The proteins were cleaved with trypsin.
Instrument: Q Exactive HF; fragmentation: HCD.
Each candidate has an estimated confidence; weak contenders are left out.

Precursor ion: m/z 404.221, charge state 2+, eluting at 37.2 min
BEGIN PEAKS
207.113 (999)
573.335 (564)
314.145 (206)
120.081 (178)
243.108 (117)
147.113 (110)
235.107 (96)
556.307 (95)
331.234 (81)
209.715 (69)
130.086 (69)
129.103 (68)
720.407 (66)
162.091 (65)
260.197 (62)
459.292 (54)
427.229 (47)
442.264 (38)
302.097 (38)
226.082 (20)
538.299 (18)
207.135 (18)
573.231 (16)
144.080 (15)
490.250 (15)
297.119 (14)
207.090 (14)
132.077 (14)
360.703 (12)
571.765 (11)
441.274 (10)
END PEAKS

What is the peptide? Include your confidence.
SFNQALK
Match confidence: 0.99

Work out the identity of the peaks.
immonium F (120.081), y_1-H2O (129.103), y_1-NH3 (130.086), y_1 (147.113), a_2 (207.113), b_2 (235.107), internal NQ (243.108), y_2 (260.197), internal NQA (314.145), y_3 (331.234), y_6^2+ (360.703), internal NQAL (427.229), y_4-NH3 (442.264), y_4 (459.292), y_5-NH3 (556.307), y_5 (573.335), y_6 (720.407)

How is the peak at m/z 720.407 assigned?
The ion y_6 gives the peak at m/z 720.407; it corresponds to the last 6 residues (FNQALK), charge 1+.

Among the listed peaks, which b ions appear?
b2.